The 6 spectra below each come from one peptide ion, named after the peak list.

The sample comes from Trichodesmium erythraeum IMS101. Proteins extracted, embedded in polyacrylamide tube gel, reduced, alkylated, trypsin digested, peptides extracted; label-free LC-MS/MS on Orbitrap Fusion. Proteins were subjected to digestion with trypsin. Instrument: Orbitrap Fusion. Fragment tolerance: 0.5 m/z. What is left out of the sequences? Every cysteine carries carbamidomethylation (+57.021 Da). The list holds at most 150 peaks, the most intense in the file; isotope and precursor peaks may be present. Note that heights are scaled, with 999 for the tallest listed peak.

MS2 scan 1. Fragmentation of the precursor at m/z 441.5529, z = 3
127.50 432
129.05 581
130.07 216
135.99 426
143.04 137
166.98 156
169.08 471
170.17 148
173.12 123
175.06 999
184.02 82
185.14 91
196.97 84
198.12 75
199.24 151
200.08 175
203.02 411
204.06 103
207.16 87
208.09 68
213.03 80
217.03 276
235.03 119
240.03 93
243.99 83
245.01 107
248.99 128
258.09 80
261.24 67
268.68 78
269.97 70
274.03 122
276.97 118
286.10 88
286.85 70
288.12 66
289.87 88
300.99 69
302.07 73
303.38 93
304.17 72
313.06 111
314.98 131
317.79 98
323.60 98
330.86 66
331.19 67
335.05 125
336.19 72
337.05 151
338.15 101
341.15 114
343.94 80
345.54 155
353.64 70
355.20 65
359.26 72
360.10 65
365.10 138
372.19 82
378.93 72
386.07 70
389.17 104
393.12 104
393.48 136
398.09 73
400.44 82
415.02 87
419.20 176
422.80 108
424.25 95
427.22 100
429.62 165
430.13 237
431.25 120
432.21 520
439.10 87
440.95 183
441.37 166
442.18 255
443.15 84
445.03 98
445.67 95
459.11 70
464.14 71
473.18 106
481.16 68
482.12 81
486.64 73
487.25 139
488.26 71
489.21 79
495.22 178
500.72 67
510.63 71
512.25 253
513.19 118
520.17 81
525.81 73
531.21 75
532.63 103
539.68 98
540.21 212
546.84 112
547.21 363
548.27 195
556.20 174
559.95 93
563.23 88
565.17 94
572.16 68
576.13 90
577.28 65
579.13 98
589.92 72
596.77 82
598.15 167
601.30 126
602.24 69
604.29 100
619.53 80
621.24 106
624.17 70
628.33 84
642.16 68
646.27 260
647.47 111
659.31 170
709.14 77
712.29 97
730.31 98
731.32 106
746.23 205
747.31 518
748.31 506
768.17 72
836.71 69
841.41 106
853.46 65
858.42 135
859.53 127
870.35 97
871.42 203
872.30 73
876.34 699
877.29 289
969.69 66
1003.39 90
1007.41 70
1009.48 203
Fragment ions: y1 +R 175.06 | y3 +KE 432.21 | y4 +D 547.21 | y5 +V 646.27 | y5^2 323.60 | y6 +T 747.31 | y7 +E 876.34 | y8 +M 1007.41 | y9^2 +A 539.68 | b2 +IM 245.01 | b5 +AME 576.13 | y2-H2O 286.10 | a3 288.12 | y5 M+1 647.47 | y7 M+1 877.29
First choice: IMAMETVDKER (99%)
Elemental formula: C54H95N15O19S2
Error: -0.1 ppm
Matched intensity: 21%
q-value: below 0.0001
Taxon: Trichodesmium erythraeum

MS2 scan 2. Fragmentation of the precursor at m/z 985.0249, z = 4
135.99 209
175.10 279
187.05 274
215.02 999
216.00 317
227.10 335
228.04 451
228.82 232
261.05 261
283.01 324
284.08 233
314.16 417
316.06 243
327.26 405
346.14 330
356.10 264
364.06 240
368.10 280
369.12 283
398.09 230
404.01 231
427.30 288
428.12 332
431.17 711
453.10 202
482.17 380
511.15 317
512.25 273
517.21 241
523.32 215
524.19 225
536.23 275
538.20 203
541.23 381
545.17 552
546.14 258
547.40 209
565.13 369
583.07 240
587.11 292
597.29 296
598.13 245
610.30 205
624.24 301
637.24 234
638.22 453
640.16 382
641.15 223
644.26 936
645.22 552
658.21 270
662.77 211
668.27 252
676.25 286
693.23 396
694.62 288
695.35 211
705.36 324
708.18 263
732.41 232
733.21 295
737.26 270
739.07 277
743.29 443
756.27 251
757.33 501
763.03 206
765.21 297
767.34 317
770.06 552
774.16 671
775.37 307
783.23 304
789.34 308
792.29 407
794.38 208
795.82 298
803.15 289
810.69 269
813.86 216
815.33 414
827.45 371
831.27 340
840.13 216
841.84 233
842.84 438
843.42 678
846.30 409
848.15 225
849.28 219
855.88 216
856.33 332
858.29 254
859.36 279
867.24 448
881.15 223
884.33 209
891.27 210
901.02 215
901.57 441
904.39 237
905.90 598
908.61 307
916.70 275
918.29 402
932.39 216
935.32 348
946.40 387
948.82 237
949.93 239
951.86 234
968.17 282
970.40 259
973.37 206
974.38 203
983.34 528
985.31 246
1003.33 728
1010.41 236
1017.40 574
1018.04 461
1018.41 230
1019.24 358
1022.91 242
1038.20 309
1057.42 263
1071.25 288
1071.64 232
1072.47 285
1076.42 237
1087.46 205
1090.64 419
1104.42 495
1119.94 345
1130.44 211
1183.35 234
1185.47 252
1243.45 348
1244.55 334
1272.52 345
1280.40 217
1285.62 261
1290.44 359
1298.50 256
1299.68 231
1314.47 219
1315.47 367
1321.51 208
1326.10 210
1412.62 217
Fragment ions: y2 +NK 261.05 | y4 +GI 431.17 | y5 +N 545.17 | y6 +V 644.26 | y7 +I 757.33 | y8 +V 856.33 | y10 +TN 1071.64 | y10^2 536.23 | y11 +N 1185.47 | b2 +TL 215.02 | b3 +V 314.16 | b5 +LN 541.23 | b10^2 538.20 | y3-H2O 356.10 | b5-NH3 524.19 | a2 187.05 | y9 or y18^2 970.40 | imm(Y) 135.99 | y5 M+1 546.14
First choice: TLVLNVGYSKPVEM[Oxidation]PAPEGINIAVENNTNVIVNGINK (90%)
Elemental formula: C173H286N46O56S
Error: +1.0 ppm
Matched intensity: 16%
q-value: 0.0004
Taxon: Trichodesmium erythraeum

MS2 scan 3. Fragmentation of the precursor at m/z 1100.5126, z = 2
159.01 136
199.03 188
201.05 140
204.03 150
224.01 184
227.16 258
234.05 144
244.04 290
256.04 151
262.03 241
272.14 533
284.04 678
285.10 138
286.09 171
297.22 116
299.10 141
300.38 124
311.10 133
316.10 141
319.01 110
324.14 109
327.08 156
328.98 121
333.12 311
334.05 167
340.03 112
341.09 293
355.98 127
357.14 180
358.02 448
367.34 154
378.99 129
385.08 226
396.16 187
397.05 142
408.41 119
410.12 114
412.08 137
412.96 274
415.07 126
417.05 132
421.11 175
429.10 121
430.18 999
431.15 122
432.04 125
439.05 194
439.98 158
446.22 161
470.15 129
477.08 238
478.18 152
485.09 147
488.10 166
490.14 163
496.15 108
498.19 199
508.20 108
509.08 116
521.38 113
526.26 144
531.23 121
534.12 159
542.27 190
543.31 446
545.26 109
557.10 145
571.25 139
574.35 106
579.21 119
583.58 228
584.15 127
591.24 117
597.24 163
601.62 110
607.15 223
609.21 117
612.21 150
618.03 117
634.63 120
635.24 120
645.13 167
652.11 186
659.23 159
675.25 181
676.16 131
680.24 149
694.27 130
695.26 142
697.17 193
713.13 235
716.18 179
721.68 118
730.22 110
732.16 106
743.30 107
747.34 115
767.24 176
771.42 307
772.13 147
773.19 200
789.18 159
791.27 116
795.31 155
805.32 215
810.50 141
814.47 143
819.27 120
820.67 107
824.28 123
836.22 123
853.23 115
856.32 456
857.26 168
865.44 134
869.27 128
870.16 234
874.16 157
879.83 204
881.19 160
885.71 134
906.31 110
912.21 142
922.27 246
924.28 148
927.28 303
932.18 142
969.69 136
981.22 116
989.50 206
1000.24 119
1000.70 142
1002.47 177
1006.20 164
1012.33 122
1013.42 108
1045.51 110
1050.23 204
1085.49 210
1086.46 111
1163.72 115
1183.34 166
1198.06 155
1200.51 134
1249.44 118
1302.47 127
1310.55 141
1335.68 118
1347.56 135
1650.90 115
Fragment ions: y2 +WK 333.12 | y3 +P 430.18 | y4 +L 543.31 | y7 +PTD 856.32 | y10^2 +FGS 574.35 | y12 +EA 1347.56 | b2 +WG 244.04 | b3 +N 358.02 | b7 853.23 | y2-NH3 316.10 | y4-NH3 526.26 | b3-H2O 340.03 | b3-NH3 341.09 | b4-NH3 488.10 | b5-NH3 635.24 | b7-NH3 836.22 | b10 or y11-H2O 1200.51 | y3 M+1 431.15 | y7 M+1 857.26
First choice: WGNFFNSEAFGSPTDLPWK (99%)
Elemental formula: C105H138N24O29
Error: +2.0 ppm
Matched intensity: 19%
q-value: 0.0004
Taxon: Trichodesmium erythraeum

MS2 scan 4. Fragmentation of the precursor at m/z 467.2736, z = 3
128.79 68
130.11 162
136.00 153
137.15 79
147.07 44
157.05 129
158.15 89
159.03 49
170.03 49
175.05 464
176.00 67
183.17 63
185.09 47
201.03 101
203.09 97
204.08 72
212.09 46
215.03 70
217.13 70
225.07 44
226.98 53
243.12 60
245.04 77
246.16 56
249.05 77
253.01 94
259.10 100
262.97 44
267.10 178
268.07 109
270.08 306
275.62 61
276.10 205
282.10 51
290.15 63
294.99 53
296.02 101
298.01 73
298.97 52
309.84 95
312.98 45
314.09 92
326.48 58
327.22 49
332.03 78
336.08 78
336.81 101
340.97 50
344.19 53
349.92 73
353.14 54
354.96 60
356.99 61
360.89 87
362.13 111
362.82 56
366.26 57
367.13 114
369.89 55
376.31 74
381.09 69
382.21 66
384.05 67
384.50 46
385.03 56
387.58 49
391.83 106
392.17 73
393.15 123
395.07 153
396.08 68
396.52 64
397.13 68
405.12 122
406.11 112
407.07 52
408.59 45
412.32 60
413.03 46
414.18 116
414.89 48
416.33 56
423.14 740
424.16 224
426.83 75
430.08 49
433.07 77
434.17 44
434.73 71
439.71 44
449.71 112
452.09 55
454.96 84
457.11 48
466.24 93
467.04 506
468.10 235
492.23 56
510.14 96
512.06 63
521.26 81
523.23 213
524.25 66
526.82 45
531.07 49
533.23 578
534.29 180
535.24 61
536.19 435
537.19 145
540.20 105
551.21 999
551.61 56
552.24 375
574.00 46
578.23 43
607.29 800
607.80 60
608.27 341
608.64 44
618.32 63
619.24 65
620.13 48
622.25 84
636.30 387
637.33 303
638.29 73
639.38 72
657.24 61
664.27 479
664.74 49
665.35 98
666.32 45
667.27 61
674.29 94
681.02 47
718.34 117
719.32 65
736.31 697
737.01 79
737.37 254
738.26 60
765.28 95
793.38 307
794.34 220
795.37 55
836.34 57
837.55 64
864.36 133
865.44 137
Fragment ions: y1 +R 175.05 | y2 +T 276.10 | y3 +F 423.14 | y4 +I 536.19 | y5 +A 607.29 | y6 +E 736.31 | y11^2 622.25 | b2 +RL 270.08 | b3 +P 367.13 | b5 +PS 551.21 | b6 +I 664.27 | b7 +E 793.38 | b8 +A 864.36 | y1-H2O 157.05 | y2-NH3 259.10 | y3-H2O 405.12 | b5-H2O 533.23 | a5 523.23 | y3 M+1 424.16 | b5-H2O M+1 534.29 | y4 M+1 537.19
First choice: RLPPSIEAIFTR (99%)
Elemental formula: C64H106N18O17
Error: +0.5 ppm
Matched intensity: 40%
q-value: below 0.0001
Taxon: Trichodesmium erythraeum

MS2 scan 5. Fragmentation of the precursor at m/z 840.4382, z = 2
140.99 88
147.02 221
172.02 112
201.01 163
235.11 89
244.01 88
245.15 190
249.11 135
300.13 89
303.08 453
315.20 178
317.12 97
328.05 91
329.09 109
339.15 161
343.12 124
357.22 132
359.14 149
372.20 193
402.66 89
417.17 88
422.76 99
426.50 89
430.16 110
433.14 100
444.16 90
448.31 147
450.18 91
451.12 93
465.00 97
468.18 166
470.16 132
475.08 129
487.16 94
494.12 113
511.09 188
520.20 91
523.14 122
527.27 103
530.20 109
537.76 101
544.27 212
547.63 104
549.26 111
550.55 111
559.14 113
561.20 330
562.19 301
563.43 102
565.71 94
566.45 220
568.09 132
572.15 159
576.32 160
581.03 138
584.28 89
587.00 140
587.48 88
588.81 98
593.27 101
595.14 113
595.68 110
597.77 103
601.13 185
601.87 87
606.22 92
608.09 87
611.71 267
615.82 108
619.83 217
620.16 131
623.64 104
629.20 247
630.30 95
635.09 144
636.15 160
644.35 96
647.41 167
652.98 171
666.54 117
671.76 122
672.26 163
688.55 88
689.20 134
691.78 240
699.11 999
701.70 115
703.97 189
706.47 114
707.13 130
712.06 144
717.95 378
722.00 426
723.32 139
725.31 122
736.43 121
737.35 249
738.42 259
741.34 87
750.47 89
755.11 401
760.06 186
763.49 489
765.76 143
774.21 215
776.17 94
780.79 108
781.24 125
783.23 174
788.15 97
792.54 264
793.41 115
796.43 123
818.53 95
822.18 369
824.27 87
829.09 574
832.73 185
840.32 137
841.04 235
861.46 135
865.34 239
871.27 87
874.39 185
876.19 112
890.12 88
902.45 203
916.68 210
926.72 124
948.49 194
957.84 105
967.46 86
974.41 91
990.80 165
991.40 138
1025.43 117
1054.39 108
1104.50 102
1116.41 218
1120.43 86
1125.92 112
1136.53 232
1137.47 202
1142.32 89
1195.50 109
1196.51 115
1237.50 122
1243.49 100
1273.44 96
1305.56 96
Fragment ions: y1 +K 147.02 | y3 +PA 315.20 | y5 +FN 576.32 | y6 +I 689.20 | y8 +NV 902.45 | y10 +PH 1136.53 | y13^2 +MLQ 755.11 | b2 +NG 172.02 | b3 +M 303.08 | b5 +LQ 544.27 | b9 991.40 | b10 +I 1104.50 | b5-NH3 527.27 | b8-H2O 874.39 | b9-NH3 974.41 | y10 M+1 1137.47
First choice: NGMLQPHNVIFNPAK (90%)
Elemental formula: C75H118N22O20S
Error: +0.3 ppm
Matched intensity: 13%
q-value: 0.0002
Taxon: Trichodesmium erythraeum

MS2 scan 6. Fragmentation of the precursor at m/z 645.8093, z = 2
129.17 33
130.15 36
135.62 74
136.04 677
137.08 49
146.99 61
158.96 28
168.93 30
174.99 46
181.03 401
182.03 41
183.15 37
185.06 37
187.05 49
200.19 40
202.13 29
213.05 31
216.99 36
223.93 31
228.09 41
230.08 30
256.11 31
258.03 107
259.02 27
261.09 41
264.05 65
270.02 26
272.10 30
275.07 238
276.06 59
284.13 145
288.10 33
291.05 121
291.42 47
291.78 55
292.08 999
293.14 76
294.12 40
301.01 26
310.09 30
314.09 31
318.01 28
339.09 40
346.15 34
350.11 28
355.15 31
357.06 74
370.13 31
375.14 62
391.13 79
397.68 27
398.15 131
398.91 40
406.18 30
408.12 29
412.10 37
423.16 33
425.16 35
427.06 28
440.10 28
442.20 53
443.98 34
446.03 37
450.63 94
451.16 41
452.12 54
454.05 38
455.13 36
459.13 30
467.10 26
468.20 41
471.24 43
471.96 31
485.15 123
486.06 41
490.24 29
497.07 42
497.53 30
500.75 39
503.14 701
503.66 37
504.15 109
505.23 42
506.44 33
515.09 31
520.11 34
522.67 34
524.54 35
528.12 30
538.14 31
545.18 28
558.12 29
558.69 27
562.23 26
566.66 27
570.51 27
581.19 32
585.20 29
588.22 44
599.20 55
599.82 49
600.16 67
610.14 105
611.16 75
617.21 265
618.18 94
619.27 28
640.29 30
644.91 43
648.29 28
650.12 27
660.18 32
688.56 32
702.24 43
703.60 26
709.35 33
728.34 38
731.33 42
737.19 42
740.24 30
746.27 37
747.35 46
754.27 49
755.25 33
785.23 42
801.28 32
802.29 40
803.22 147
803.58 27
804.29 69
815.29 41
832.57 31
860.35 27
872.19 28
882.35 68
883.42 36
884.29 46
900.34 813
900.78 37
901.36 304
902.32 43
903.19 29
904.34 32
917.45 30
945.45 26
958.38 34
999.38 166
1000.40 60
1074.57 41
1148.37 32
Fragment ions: y1 +K 146.99 | y3 +GS 291.05 | y4 +D 406.18 | y5 +P 503.14 | y6 +N 617.21 | y7 +W 803.22 | y8 +P 900.34 | y8^2 450.63 | y9 +V 999.38 | b2 +YQ 292.08 | b3 +V 391.13 | y5-H2O 485.15 | y6-H2O 599.20 | y7-H2O 785.23 | y8-H2O 882.35 | b2-NH3 275.07 | b4-NH3 471.24 | a2 264.05 | imm(W) 158.96 | y6 M+1 618.18 | y8-H2O M+1 883.42
First choice: YQVPWNPDGSK (99%)
Elemental formula: C59H83N15O18
Error: -0.0 ppm
Matched intensity: 40%
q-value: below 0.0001
Taxon: Trichodesmium erythraeum